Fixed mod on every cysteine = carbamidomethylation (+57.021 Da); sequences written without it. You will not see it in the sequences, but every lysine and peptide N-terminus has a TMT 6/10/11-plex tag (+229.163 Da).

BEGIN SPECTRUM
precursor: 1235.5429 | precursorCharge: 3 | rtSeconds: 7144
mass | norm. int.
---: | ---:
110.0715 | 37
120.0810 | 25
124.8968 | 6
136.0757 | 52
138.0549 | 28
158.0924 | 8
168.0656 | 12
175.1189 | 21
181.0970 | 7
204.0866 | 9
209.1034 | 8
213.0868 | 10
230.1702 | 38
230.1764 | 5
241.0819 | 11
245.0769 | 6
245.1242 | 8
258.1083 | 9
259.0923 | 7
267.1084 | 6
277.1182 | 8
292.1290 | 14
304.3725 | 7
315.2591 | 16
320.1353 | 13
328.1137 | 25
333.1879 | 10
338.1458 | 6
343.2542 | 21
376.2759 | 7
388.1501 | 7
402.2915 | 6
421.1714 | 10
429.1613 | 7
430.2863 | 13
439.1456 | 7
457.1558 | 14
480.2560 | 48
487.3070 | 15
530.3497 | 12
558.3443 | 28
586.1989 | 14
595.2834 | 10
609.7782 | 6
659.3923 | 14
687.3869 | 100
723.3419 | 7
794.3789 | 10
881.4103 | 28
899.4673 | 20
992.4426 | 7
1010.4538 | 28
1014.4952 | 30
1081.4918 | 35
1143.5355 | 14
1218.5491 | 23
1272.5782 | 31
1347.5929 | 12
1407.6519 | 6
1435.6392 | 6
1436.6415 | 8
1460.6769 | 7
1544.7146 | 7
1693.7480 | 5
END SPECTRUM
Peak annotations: {"110.0715": "immonium H", "120.0810": "immonium F", "136.0757": "immonium Y", "158.0924": "y1-NH3", "175.1189": "y1", "209.1034": "HA internal", "213.0868": "PD internal", "230.1702": "cleaved tag", "241.0819": "EE-H2O internal", "245.0769": "DE internal", "245.1242": "y2-NH3", "258.1083": "QE internal", "259.0923": "EE internal", "267.1084": "EH internal", "277.1182": "EF internal", "292.1290": "YQ internal", "315.2591": "a1", "320.1353": "EHA-H2O internal", "328.1137": "PDD internal", "333.1879": "y3", "338.1458": "EHA internal", "343.2542": "b1", "402.2915": "a2", "421.1714": "EYQ internal", "430.2863": "b2", "457.1558": "EPDD internal", "480.2560": "y4", "487.3070": "b3", "530.3497": "a4", "558.3443": "b4", "586.1989": "PDDEE internal", "595.2834": "y5", "609.7782": "y11^2", "659.3923": "a5", "687.3869": "b5", "723.3419": "y6", "794.3789": "y7", "881.4103": "y8", "899.4673": "b7", "992.4426": "y9-H2O", "1010.4538": "y9", "1014.4952": "b8", "1081.4918": "y10", "1143.5355": "b9", "1218.5491": "y11", "1272.5782": "b10", "1347.5929": "y12", "1407.6519": "a11", "1435.6392": "b11", "1436.6415": "b11+i", "1460.6769": "y13"}
Interpretation: LSGAEPDDEEYQEFEEM[Oxidation]LEHAESAQDFASR (99%)
Modifications: oxidation on M17
Elemental formula: C154[13C]4H231N38[15N]O62S
Calculated monoisotopic mass: 3703.5947 Da
Matched intensity: 89%
Backbone bonds with an ion: 22 of 29
Protein: Vacuole membrane protein 1 (VMP1, Q96GC9)
Organism: Homo sapiens
Observed mass: 3703.607 Da

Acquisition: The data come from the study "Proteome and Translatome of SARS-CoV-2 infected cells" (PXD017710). Derived from Homo sapiens. Experimental condition: run type: fraction series; material: cells; fraction: 3. Digestion of the proteins employed trypsin. Instrument used: Q Exactive HF. Fragmentation used: HCD.